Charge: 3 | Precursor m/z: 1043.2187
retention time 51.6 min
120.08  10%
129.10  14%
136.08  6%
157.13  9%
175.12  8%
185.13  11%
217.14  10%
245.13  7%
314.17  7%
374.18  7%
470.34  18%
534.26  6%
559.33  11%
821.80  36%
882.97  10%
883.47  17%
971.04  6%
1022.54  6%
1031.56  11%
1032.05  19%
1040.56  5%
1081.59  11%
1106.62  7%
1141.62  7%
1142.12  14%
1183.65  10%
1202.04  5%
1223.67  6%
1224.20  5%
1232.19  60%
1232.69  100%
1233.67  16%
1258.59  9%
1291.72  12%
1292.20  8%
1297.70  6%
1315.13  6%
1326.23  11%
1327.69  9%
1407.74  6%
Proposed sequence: ALEYGMPPAAGQGVGIDRLVMLLTDSPSIR
Confidence: fairly confident, 90%
Mods: none; Mass error: +4.4 ppm; Bonds covered: 8 of 29; Protein's organism: Nitratidesulfovibrio vulgaris; Measured neutral mass: 3126.634 Da; Residues whose order the peaks leave open: A1-L2, P8-D25, S26-I29
Ions assigned: Y immonium (136.08), a2 (157.13), y1 (175.12), b2 (185.13), b3 (314.17), b5 (534.26), y5 (559.33), y23++ (1183.65), y24-NH3++ (1223.67), y24++ (1232.19), y24++ 13C (1232.69), y25++ (1297.70), y26++ (1326.23), y27++ (1407.74)

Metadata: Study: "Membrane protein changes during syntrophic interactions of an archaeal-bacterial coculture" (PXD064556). The study covers Nitratidesulfovibrio vulgaris str. Hildenborough and Methanococcus maripaludis S2. Proteolysis was carried out with trypsin. Fragmentation by HCD; spectra measured on Orbitrap Exploris 480.